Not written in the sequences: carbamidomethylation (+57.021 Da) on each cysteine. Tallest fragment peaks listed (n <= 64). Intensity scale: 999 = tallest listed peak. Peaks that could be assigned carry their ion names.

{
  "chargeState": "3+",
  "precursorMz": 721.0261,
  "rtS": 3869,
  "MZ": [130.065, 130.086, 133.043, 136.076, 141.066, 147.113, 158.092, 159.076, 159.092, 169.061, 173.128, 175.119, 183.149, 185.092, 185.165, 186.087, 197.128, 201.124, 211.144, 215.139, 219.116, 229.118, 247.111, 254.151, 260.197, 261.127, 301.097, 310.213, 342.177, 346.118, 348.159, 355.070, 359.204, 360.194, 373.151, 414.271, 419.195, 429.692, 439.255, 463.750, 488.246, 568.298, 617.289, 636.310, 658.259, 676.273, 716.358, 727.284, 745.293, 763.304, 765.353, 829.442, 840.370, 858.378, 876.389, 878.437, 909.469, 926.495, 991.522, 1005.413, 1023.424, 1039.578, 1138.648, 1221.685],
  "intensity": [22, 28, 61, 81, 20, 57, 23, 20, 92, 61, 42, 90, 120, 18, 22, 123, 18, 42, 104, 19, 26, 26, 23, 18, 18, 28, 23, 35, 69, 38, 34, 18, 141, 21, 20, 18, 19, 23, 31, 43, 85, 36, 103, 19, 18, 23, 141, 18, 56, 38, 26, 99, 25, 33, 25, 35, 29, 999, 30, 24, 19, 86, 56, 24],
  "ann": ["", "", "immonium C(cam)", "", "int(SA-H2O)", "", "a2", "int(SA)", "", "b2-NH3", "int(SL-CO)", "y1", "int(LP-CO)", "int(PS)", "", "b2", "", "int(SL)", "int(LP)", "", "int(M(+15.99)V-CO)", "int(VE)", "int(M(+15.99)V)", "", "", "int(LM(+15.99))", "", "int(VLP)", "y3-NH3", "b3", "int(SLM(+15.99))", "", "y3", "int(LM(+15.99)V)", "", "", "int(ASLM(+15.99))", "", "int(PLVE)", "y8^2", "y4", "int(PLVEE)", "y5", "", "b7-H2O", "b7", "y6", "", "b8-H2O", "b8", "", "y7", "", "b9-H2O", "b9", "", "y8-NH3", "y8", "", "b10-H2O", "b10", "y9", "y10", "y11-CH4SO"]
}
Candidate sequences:
1. GQCSATASLM(+15.99)VLPLVEEPSR - 99%
Mods: oxidation on M10 | Theoretical neutral mass: 2160.0555 Da | Precursor error: +0.5 ppm | Share of listed intensity explained: 83% | Backbone bonds with an ion: 14 of 19 | Organism: Homo sapiens | Measured neutral mass: 2160.056 Da

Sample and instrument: Sample source (organism): Homo sapiens. Recorded for this sample: clinical group: histologically normal; time: fetal; material: heart; extract: SDS-PAGE gel protein fractionation; method: gel fractionation, LTQ Orbitrap Velos; fraction: 02. Proteins were cut into peptides with trypsin. Which fragmentation method? HCD.